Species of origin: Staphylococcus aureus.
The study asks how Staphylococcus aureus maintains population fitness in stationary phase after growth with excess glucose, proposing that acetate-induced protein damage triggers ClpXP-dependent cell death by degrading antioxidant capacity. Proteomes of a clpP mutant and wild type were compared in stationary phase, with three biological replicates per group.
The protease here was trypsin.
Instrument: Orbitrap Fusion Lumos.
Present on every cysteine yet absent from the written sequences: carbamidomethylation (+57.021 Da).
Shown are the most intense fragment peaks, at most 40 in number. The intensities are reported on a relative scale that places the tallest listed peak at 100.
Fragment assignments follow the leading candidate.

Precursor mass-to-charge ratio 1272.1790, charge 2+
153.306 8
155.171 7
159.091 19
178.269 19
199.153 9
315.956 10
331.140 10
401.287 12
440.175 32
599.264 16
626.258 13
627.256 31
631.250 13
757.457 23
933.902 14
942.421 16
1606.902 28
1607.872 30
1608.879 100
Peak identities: 159.091 [imm. W], 401.287 [y3], 440.175 [b4], 626.258 [b5], 757.457 [y7]
ID: (-17.03)-QNVDWVVIGPEQPLIDGLADILR
Probability correct: 60%
Next best: none found
Neutral mass: 2542.343 Da